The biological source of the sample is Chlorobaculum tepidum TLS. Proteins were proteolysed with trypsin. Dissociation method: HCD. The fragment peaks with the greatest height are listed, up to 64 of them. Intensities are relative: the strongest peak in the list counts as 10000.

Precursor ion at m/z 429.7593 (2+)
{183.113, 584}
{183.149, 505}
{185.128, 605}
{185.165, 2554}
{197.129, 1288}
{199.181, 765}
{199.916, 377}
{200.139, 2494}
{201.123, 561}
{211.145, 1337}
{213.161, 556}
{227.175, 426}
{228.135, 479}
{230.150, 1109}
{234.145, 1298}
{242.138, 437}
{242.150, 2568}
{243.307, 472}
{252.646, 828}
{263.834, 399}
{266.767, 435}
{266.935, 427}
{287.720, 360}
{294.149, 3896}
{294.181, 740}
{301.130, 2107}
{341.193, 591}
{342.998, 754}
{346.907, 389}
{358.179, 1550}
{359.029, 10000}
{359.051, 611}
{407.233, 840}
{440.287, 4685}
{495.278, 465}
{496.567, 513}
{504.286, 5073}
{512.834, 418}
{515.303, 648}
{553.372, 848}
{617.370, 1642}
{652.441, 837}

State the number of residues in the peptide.
It has 8 residues.

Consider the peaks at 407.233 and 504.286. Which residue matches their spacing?
The gap equals 97.053 and corresponds to proline (P), which has a residue mass of 97.053.

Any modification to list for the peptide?
Yes, report oxidation on M7.

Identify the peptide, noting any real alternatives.
AAVLPLM(ox)K - 99%

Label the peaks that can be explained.
230.150,y2-CH4SO
242.150,b3
252.646,y4²⁺
294.149,y2
358.179,internal PLM(ox)
407.233,y3
440.287,y4-CH4SO
504.286,y4
553.372,y5-CH4SO
617.370,y5
652.441,y6-CH4SO

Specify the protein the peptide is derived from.
Glycine--tRNA ligase (glyQS, Q8KAB1), residues 379 to 386.